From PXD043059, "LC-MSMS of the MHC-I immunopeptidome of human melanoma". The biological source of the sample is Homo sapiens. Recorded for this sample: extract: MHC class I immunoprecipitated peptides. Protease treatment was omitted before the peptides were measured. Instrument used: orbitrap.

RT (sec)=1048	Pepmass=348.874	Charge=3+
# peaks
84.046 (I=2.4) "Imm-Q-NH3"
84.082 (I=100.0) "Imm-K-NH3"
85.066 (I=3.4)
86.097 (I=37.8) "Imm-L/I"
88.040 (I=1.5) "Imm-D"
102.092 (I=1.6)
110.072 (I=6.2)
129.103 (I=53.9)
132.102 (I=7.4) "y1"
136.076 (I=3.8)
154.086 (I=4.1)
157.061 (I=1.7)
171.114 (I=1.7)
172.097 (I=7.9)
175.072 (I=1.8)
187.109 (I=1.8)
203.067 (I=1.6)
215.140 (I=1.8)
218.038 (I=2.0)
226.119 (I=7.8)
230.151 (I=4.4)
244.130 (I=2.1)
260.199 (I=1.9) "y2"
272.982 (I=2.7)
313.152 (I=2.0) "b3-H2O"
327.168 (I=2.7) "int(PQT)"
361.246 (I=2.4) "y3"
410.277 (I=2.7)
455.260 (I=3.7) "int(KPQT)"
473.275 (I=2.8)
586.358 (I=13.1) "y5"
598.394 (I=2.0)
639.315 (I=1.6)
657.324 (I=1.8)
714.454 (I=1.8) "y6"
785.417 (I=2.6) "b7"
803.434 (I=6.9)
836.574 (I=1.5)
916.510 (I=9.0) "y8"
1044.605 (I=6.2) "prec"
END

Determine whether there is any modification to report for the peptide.
None.

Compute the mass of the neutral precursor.
In daltons, 1043.600, from (m/z − 1.00728) × 3.

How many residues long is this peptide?
Its length is 9 residues.

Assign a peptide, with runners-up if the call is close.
{"KSDKPQTKL": "very high"}